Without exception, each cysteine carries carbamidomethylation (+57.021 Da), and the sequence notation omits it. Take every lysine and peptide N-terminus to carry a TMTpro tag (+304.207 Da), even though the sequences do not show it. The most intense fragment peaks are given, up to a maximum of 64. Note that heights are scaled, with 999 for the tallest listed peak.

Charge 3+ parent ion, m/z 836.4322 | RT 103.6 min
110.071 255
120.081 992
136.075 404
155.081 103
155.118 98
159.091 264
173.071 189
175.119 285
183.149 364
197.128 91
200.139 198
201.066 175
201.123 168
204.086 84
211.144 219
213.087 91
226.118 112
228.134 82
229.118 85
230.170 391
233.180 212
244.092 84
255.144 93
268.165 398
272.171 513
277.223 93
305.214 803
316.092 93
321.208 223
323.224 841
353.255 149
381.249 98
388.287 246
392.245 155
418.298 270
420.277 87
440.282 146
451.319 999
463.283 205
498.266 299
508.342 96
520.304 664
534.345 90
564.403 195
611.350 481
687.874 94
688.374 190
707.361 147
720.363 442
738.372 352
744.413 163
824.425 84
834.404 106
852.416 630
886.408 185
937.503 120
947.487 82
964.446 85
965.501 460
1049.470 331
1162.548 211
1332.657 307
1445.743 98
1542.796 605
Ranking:
1. SAGW[+31.9898]NIPIGLLYCDLPEPR (0.90)
Mods: dioxidation on W4 | Calculated monoisotopic mass: 2506.2851 Da | Mass error: -4.1 ppm | Explained intensity: 58% | Bond coverage: 15 of 18 | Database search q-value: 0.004 | From protein: Serotransferrin (TF, P02787) | Neutral mass: 2506.275 Da | Order not shown by the fragments: G9-L10, C13-D14, P16-E17
Fragment matches: 305.214 is whole tag | 520.304 is b3+ | 852.416 is b5+ | 1542.796 is y13+ | 272.171 is y2+ | 611.350 is y5+ | 965.501 is b6+ | 720.363 is b4-H2O+ | 136.075 is Imm-Y | 268.165 is internal PIG | 183.149 is internal IP-CO | 738.372 is b4+ | 1049.470 is y8+ | 1332.657 is y11+ | 498.266 is y4+ | 175.119 is y1+ | 159.091 is Imm-W | 211.144 is internal IP | 1162.548 is y9+ | 463.283 is b2+ | 200.139 is internal NI-CO | 886.408 is y7+ | 201.123 is internal DL-CO | 392.245 is b1+ | 937.503 is a6+ | 834.404 is b5-H2O+ | 1445.743 is y12+ | 381.249 is internal IPIG | 255.144 is y2-NH3+ | 229.118 is internal DL | 824.425 is a5+ | 947.487 is b6-H2O+ | 228.134 is internal NI

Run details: Organism of origin: Homo sapiens. The proteins underwent trypsin digestion. The peptide ions were fragmented by HCD; the mass spectrometer was Orbitrap Exploris 480.